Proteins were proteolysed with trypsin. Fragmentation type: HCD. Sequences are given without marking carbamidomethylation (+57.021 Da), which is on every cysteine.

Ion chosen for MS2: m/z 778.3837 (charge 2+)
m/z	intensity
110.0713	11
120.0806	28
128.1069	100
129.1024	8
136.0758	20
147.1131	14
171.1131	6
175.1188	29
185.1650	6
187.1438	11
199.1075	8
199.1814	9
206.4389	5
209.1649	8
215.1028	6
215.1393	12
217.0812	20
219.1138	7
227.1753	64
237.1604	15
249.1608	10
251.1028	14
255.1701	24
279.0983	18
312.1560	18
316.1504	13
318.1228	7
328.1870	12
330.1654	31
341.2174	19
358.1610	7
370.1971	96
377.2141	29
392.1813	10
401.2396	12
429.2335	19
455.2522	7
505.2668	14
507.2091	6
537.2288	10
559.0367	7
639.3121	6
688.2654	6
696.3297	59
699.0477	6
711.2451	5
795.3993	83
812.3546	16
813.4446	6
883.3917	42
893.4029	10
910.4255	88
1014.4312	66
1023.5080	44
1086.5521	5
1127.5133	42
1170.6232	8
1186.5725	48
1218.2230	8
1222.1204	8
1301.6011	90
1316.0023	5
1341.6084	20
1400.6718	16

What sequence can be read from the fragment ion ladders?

The neutral mass of the precursor (m/z 778.3837, 2+) is 1554.753 Da.

y-ion ladder, read starting at the C-terminus, from H2O plus a proton (19.018):
y1 175.1188: +156.1010 = R
y3 377.2141: +202.0953 = a gap that could be A + M, or T + T
y5 639.3121: +262.0980 = a gap that could be D + F, or M + M
y6 696.3297: +57.0176 = G
y7 795.3993: +99.0696 = V
y8 910.4255: +115.0262 = D
y9 1023.5080: +113.0825 = L/I
y10 1186.5725: +163.0645 = Y
y11 1301.6011: +115.0286 = D
y12 1400.6718: +99.0707 = V
Mass difference, last y ion to MH+: 155.09 = L/I with the terminal +42.01

b ions, from the N-terminus, starting at a proton (1.007):
b? 255.1701: +254.1628 = an unresolved gap
b? 370.1971: +115.0270 = D

These singly charged ions give only part of the sequence: [Acetyl]-LVDYLDVG{262.0980}{202.0953}R. Each L may be isoleucine.

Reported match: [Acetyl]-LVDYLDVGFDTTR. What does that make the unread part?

FD accounts for the 262.0980 gap (calc. 262.095).
TT accounts for the 202.0953 gap (calc. 202.095).
Calculated mass 1554.757 Da; observed 1554.753 Da.

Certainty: 0.99
Identified fragments:
mz,ion
120.0806,Imm-F
128.1069,a1
136.0758,Imm-Y
175.1188,y1
215.1028,internal VD
217.0812,internal DT
227.1753,a2
237.1604,b2-H2O
251.1028,internal DY-CO
255.1701,b2
279.0983,internal DY
328.1870,internal LDV
370.1971,b3
377.2141,y3
392.1813,internal DYL
507.2091,internal DYLD
639.3121,y5
696.3297,y6
795.3993,y7
893.4029,y8-NH3
910.4255,y8
1023.5080,y9
1186.5725,y10
1301.6011,y11
1400.6718,y12